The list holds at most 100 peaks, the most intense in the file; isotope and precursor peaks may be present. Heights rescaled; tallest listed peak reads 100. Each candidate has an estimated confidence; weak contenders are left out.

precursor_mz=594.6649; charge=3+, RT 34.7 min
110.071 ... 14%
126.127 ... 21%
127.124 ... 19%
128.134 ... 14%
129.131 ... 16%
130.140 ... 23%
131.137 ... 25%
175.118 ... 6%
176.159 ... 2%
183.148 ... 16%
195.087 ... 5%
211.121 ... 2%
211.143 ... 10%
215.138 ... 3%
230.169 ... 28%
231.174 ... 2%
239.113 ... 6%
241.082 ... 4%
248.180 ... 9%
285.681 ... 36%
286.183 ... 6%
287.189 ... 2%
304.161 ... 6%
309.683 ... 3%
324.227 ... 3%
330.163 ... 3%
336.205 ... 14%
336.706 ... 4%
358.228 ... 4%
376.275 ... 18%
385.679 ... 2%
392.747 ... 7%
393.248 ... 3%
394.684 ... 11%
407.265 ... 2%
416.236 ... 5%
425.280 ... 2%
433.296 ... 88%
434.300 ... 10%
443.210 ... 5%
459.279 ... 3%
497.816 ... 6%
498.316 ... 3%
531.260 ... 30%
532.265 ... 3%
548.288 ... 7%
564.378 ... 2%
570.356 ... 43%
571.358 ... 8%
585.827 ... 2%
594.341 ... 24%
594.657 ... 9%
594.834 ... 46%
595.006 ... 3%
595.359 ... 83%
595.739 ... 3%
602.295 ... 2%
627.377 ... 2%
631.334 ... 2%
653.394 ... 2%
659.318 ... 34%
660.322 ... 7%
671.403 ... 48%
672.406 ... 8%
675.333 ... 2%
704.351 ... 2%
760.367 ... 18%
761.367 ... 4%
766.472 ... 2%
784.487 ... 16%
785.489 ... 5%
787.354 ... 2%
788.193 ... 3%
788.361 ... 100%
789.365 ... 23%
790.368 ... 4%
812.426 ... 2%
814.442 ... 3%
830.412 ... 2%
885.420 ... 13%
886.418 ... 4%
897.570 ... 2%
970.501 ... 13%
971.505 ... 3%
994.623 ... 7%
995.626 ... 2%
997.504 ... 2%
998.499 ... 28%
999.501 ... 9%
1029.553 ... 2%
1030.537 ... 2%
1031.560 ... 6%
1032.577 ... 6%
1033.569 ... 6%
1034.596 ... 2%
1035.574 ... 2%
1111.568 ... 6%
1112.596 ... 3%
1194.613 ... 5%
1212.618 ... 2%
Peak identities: 376.275 y1 +K[TMT6plex], 433.296 y2 +G, 570.356 y3 +H, 285.681 y3^2, 671.403 y4 +T, 336.205 y4^2, 784.487 y5 +I, 392.747 y5^2, 897.570 y6 +I, 994.623 y7 +P, 497.816 y7^2, 287.189 b1 +[TMT6plex]-G, 416.236 b2 +E, 531.260 b3 +D, 659.318 b4 +Q, 788.361 b5 +E, 885.420 b6 +P, 998.499 b7 +I, 1212.618 b9 +IT, 653.394 y4-18, 766.472 y5-18, 1194.613 b9-18, 760.367 a5, 970.501 a7, 183.148 int(PI-28), 195.087 int(HG), 211.121 int(TH-28), 211.143 int(PI), 215.138 int(IT), 239.113 int(TH), 324.227 int(PII), 110.071 immonium H, 230.169 whole tag, 126.127 reporter, 127.124 reporter, 128.134 reporter, 129.131 reporter, 130.140 reporter, 131.137 reporter, 231.174 whole tag+i, 286.183 y3^2+i, 336.706 y4^2+i, 393.248 y5^2+i, 434.300 y2+i, 498.316 y7^2+i, 532.265 b3+i, 571.358 y3+i, 660.322 b4+i, 672.406 y4+i, 761.367 a5+i, 785.489 y5+i, 789.365 b5+i, 790.368 b5+2i, 886.418 b6+i, 971.505 a7+i, 995.626 y7+i, 999.501 b7+i
Possible peptides:
* [TMT6plex]-GEDQEPIITHGK[TMT6plex] | almost certain, 99%
Elemental formula: C72[13C]8H130N18[15N]2O25 | Mass error: +0.2 ppm | Share of listed intensity explained: 74% | Precursor neutral mass: 1780.973 Da

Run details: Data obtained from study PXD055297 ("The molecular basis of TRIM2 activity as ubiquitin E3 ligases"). The study's record names Homo sapiens and Mus musculus. Protein cleavage by trypsin. Fragmentation = HCD.